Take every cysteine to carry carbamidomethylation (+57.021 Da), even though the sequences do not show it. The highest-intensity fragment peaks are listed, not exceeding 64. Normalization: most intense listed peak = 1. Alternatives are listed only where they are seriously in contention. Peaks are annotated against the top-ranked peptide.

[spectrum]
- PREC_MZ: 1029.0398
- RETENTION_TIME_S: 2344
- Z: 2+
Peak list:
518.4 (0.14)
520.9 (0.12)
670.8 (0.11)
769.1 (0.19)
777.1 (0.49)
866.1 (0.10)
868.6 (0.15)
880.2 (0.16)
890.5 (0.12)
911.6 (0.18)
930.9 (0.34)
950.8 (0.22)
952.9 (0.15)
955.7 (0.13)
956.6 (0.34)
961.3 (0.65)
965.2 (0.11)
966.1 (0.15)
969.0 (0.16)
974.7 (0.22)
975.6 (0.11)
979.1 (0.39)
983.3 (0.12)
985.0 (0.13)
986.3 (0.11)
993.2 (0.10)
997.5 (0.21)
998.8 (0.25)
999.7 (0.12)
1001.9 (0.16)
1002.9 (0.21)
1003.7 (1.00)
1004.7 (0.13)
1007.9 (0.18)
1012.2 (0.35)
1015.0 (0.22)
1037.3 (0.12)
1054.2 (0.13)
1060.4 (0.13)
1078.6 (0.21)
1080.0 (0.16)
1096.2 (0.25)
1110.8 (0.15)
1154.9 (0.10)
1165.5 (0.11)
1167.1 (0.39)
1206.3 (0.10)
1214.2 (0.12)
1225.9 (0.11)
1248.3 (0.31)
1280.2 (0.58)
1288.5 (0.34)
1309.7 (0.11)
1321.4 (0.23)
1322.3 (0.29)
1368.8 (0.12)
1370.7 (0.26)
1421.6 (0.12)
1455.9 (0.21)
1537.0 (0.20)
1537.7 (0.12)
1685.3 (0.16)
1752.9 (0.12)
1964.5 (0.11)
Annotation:
777.1: y7
961.3: y9
1060.4: y10
1288.5: y12
769.1: b7
1096.2: b10
1280.2: b12
880.2: b8-H2O
ID: IQEVEGIEVVAIN[Deamidated]DLTDAK (prob. 25%)
Measured neutral mass: 2056.065 Da

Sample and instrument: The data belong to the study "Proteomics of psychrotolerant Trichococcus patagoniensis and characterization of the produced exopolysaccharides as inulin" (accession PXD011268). Material from Trichococcus patagoniensis was analysed. The sample: strain: DSM 18806T; material: cells; treatment: growth at 0 °C; extract: French press lysate, in-gel tryptic digest; fraction: gel slice c. The peptides result from digestion with trypsin. Instrument used: LTQ Orbitrap. Fragmentation used: CID. Low-resolution MS/MS; allow 0.5 m/z on fragment masses.